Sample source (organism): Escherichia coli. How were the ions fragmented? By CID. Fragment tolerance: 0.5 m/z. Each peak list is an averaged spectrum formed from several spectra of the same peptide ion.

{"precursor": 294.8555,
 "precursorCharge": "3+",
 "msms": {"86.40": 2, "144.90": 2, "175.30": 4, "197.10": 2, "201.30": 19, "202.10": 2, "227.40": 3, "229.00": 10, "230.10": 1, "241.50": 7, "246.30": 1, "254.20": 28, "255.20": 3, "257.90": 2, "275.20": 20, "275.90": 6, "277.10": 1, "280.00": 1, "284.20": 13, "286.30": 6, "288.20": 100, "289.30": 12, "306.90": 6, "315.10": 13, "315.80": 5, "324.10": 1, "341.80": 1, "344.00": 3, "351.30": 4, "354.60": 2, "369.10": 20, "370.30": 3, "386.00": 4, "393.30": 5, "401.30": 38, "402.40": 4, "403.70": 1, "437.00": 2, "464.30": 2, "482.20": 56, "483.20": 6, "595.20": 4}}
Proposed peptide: RPDLIIR 98%
PTMs: none | Monoisotopic mass: 881.5447 Da | Matched intensity: 69% | Order not shown by the fragments: R1-P2
Marked peaks: {"175.30": "y_1", "288.20": "y_2", "401.30": "y_3", "201.30": "y_3++", "315.10": "y_5++", "254.20": "b_2", "369.10": "b_3", "482.20": "b_4", "464.30": "b_4-H2O", "370.30": "b_3 13C", "402.40": "y_3 13C", "483.20": "b_4 13C"}